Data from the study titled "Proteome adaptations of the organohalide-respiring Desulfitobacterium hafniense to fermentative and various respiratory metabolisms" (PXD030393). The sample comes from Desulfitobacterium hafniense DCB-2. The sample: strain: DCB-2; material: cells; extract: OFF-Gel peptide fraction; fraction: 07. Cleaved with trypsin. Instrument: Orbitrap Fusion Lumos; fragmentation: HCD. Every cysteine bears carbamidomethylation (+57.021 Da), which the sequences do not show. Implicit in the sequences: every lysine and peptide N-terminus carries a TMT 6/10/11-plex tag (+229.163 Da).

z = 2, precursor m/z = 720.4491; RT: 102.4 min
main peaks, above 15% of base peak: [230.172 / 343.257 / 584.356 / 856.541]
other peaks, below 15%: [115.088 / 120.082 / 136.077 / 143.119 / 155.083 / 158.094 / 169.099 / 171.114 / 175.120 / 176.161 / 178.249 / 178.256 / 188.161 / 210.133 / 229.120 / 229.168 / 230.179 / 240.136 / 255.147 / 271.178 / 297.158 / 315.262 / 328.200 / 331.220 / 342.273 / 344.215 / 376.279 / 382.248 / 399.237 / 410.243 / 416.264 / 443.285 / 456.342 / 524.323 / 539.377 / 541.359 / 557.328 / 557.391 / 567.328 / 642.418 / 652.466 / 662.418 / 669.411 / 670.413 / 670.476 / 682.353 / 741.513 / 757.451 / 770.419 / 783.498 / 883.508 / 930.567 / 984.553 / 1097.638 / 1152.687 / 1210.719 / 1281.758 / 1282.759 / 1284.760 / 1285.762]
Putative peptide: ILTLADPAAGIR (99%)
Modifications: only the fixed ones
Molecular formula: C62[13C]4H115N16[15N]O18
Calculated monoisotopic mass: 1438.8711 Da
Intensity explained: 71%
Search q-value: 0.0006
Protein match: Polynucleotide adenylyltransferase region (Dhaf_2393, B8FTI8)
Species: Desulfitobacterium hafniense
Neutral mass: 1438.884 Da
Order not fixed by the main ion series: P7-A8, A9-G10
Fragment assignments:
143.119 internal GI-CO
158.094 y1-NH3
169.099 internal PA
171.114 internal GI
175.120 y1
230.172 intact tag
240.136 internal PAA
271.178 y2-NH3
297.158 internal PAAG
315.262 a1
328.200 y3-NH3
343.257 b1
399.237 y4-NH3
410.243 internal PAAGI
416.264 y4
456.342 b2
539.377 b3-H2O
557.391 b3
567.328 y6-NH3
584.356 y6
652.466 b4-H2O
670.476 b4
682.353 y7-NH3
741.513 b5
770.419 y8
856.541 b6
883.508 y9
984.553 y10
1097.638 y11
1152.687 b10